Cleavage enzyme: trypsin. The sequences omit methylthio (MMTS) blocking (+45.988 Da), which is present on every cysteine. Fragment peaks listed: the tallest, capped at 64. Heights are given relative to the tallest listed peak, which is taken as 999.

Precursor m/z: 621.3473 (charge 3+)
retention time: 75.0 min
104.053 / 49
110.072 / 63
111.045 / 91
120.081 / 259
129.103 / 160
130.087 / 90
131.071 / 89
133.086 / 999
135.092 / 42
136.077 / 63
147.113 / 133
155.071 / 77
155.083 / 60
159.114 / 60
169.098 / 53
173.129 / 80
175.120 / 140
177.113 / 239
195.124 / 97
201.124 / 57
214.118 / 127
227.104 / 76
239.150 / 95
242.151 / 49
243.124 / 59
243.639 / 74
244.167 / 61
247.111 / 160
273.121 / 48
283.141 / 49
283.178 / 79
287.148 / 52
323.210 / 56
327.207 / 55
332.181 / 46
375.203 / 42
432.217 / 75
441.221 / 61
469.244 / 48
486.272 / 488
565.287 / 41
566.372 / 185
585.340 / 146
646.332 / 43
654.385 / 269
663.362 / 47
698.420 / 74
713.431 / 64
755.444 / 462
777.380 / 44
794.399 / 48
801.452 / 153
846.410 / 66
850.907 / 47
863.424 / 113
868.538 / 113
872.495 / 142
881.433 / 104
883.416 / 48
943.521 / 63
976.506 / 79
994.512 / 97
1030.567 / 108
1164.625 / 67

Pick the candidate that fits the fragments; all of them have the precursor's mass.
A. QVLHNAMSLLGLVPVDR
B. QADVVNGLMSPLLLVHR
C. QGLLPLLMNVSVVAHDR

Choice A (QVLHNAMSLLGLVPVDR). Matched b and y ions: 14 for A, 1 for B and 1 for C.

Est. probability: 99%
Interpreted peaks: Imm-M 104.053, Imm-H 110.072, y1 175.120, y4++ 243.639, y2-NH3 273.121, b3-H2O 323.210, b6++ 332.181, b8-H2O++ 432.217, b8++ 441.221, y4-NH3 469.244, y4 486.272, y5 585.340, b6-NH3 646.332, b6 663.362, y6 698.420, y7 755.444, b7-NH3 777.380, b7 794.399, b8-H2O 863.424, y8 868.538, b8 881.433, b9-H2O 976.506, b9 994.512, b11 1164.625